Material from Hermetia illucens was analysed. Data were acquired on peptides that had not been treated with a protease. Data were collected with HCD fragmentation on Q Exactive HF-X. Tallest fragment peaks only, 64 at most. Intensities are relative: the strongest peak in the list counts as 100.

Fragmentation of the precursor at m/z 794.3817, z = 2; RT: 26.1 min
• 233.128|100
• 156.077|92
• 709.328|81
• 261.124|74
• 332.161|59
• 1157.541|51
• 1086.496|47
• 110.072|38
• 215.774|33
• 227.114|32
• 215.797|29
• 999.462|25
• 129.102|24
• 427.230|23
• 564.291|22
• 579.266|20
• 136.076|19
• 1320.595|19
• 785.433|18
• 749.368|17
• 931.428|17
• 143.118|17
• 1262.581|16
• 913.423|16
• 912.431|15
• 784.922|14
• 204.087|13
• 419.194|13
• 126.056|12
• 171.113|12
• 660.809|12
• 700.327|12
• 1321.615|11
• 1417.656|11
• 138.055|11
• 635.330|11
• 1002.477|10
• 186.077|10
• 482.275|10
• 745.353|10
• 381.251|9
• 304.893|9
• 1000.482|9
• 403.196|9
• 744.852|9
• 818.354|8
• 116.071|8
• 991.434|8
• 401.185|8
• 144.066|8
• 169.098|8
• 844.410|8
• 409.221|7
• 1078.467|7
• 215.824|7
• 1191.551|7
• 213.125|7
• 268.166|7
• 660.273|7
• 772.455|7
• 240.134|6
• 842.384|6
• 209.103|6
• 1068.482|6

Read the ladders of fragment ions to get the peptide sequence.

In neutral form, the 2+ precursor at m/z 794.3817 has a mass of 1586.749 Da.

The y-ion series, read from the C-terminus, with a start of 19.018 (water plus a proton):
y1 156.077: +137.059 = H
y2 227.114: +71.037 = A
y4 427.230: +200.116 = a mass that would fit L/I + S, or T + V
y5 564.291: +137.061 = H
y6 635.330: +71.039 = A
y7 749.368: +114.038 = N
y8 912.431: +163.063 = Y
y9 999.462: +87.031 = S
y10 1086.496: +87.034 = S
y11 1157.541: +71.045 = A
y12 1320.595: +163.054 = Y
y13 1417.656: +97.061 = P
From the last y ion up to MH+: 170.10 = a mass that would fit A + V, or G + L/I

b fragments, read from the N-terminus, starting with one proton (1.007):
b2 171.113: +170.106 = a mass that would fit A + V, or G + L/I
b3 268.166: +97.053 = P

What the steps support is (170.106 Da)PYASSYNAH(200.116 Da)AH; they leave the rest open.

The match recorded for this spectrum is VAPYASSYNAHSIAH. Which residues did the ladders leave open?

VA weighs 170.106, for the gap of 170.106.
SI weighs 200.116, for the gap of 200.116.
Calculated mass 1586.748 Da; observed 1586.749 Da.

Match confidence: 99%
Ions assigned: y1 156.077 | y2 227.114 | y4 427.230 | y5 564.291 | y6 635.330 | y7 749.368 | y8 912.431 | y9 999.462 | y10 1086.496 | y11 1157.541 | y11²⁺ 579.266 | y12 1320.595 | y12²⁺ 660.809 | y13 1417.656 | y13²⁺ 709.328 | y14²⁺ 744.852 | b2 171.113 | b3 268.166 | y2-H2O 209.103 | y4-H2O 409.221 | y10-H2O 1068.482 | y13-H2O²⁺ 700.327 | a2 143.118 | int AP 169.098 | int PY-CO 233.128 | int PY 261.124 | int APY 332.161 | int APYA 403.196 | int PYAS 419.194 | imm H 110.072 | imm Y 136.076 | y14²⁺+i 745.353